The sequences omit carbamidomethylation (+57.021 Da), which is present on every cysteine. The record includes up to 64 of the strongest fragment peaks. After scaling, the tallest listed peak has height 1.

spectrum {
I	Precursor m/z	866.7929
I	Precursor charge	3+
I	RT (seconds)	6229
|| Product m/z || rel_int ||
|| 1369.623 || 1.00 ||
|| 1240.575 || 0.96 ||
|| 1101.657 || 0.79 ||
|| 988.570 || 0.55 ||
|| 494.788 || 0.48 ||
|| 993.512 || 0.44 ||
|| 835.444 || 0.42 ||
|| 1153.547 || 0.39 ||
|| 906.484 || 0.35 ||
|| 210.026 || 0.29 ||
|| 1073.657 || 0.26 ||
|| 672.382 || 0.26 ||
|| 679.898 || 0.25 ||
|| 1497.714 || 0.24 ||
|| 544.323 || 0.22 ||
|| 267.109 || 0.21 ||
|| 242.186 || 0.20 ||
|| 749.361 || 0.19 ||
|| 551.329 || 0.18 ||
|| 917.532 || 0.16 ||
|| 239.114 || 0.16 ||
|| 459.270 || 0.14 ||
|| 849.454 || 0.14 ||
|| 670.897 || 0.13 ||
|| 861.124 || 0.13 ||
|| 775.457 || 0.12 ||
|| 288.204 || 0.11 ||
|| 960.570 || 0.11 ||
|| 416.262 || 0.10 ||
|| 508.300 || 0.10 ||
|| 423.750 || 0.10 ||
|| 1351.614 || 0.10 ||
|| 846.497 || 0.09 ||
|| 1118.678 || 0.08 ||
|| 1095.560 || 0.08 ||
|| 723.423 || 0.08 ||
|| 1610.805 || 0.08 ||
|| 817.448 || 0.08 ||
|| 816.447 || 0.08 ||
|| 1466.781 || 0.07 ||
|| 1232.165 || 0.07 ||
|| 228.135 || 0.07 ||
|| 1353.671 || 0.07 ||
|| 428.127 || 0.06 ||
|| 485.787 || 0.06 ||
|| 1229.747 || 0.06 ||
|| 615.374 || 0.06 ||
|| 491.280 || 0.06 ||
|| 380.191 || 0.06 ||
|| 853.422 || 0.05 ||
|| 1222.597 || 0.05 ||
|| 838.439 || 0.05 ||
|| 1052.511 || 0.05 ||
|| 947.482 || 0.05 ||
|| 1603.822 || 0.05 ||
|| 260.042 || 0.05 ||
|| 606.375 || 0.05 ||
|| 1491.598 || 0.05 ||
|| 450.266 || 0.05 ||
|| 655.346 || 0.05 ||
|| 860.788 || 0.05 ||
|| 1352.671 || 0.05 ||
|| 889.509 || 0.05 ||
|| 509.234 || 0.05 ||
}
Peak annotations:
y2 288.204
y3 416.262
y4 544.323
y5 672.382
y6 835.444
y7 906.484
y8 993.512
y9 1153.547
y10 1240.575
y11 1369.623
y12 1497.714
y12^2+ 749.361
y13 1610.805
b2 239.114
b4 508.300
b7 775.457
b8 846.497
b8^2+ 423.750
b9 917.532
b9^2+ 459.270
b10 988.570
b10^2+ 494.788
b11 1101.657
b11^2+ 551.329
b12 1229.747
b12^2+ 615.374
b13^2+ 679.898
b14^2+ 723.423
y5-17 655.346
y11-18 1351.614
b9-18^2+ 450.266
b10-18^2+ 485.787
b12-18^2+ 606.375
b13-18^2+ 670.897
b16-17^2+ 838.439
a10 960.570
a11 1073.657
p-18^3+ 860.788
p-17^3+ 861.124
int(LK) 242.186
Leading candidate: HTLRPAVAAALKESCSAYQQQLR, 0.99
Molecular formula: C111H184N36O34S | Precursor mass error: +2.8 ppm | Share of listed intensity explained: 83% | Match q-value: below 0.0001 | Organism: Leishmania tarentolae | Measured neutral mass: 2597.357 Da | Residues whose order the peaks leave open: H1-T2, L3-R4, P5-V7, L22-R23

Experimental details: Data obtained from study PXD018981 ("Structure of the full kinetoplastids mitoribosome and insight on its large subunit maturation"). The study's record names Leishmania tarentolae and Trypanosoma cruzi cruzi. The sample was digested using trypsin. How were the spectra acquired? On Q Exactive, using HCD.